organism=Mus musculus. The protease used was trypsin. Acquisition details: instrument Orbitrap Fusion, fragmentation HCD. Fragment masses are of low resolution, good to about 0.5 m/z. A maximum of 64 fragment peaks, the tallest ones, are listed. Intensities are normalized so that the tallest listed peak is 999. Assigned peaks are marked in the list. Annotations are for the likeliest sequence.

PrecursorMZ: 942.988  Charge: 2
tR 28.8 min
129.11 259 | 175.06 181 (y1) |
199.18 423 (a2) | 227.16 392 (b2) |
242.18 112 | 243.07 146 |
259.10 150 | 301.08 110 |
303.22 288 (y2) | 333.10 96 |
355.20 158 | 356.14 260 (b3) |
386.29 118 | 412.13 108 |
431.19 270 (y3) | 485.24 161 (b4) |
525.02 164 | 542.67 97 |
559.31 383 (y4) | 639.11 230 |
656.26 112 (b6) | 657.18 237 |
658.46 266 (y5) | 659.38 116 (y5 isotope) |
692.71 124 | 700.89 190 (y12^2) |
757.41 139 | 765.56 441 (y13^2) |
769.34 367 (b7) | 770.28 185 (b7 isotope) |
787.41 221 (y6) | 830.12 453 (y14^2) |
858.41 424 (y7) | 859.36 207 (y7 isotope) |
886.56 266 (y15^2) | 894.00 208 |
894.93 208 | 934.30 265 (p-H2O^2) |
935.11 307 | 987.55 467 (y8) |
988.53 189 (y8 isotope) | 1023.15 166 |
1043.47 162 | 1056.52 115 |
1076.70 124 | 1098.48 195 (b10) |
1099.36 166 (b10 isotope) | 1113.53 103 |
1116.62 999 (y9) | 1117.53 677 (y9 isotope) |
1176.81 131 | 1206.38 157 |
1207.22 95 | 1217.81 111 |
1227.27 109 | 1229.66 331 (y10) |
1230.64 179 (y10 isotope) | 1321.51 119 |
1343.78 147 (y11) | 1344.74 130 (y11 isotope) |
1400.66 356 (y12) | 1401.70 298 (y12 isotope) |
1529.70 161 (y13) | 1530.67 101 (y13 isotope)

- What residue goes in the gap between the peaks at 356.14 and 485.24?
  Gap: 129.10 | Match: glutamate (E) | Residue mass: 129.04

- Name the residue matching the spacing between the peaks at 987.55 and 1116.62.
  The difference is 129.07, which corresponds to glutamate (E), residue mass 129.04.

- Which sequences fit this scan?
  LLEEGNIEEAEVQKQR (99%)

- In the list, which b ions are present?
  b2, b3, b4, b6, b7 and b10.

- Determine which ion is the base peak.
  The ion observed at m/z 1116.62 is y9. It represents the last 9 residues (EEAEVQKQR), charge 1+.

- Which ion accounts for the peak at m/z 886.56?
  Peak m/z 886.56 -> y15^2: the last 15 residues (LEEGNIEEAEVQKQR), charge 2+.